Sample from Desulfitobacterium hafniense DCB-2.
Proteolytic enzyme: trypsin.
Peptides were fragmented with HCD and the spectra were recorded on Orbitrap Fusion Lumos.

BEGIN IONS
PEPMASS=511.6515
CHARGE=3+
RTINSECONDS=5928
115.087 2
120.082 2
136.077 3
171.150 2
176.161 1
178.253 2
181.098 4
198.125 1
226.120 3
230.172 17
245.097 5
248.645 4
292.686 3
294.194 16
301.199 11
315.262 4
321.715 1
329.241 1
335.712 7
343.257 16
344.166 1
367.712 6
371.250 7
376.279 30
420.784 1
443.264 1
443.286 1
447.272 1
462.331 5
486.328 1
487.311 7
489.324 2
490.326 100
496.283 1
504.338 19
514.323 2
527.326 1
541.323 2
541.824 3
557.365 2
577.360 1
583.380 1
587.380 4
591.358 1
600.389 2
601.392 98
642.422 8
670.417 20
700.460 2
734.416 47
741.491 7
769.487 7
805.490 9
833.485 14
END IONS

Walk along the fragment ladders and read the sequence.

The precursor, m/z 511.6515 with charge state 3+, has neutral mass 1531.933 Da.

y series read C-terminus first; origin at water plus a proton (19.018):
y1 376.279: +357.261 = K(+229.16)
y2 504.338: +128.059 = Q
y3 601.392: +97.054 = P
y4 700.460: +99.068 = V
Interval from the last y ion to the full peptide (MH+): 832.48 = a stretch that the mass alone does not identify

The b-ion series, read from the N-terminus, with a start of 1.007 (one proton):
b1 343.257: +342.250 = L/I with the terminal +229.16
b2 490.326: +147.069 = F
b3 587.380: +97.054 = P
b4 734.416: +147.036 = M(+15.99)
b5 833.485: +99.069 = V

It matches (+229.16)-LFPM(+15.99)VVPQK(+229.16), which is 1531.920 Da by calculation. The steps do not tell L from I, so the letters chosen there are not shown by the ladders.

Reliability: secure, 99%
Identified fragments:
* 120.082 = immonium F
* 198.125 = int. PQ-CO
* 226.120 = int. PQ
* 230.172 = tag ion
* 245.097 = int. PM(+15.99)
* 292.686 = y3-NH3(2+)
* 301.199 = y3(2+)
* 315.262 = a1
* 343.257 = b1
* 344.166 = int. PM(+15.99)V
* 376.279 = y1
* 462.331 = a2
* 486.328 = y2-H2O
* 487.311 = y2-NH3
* 490.326 = b2
* 504.338 = y2
* 583.380 = y3-H2O
* 587.380 = b3
* 601.392 = y3
* 670.417 = b4-CH4SO
* 700.460 = y4
* 734.416 = b4
* 769.487 = b5-CH4SO
* 805.490 = a5
* 833.485 = b5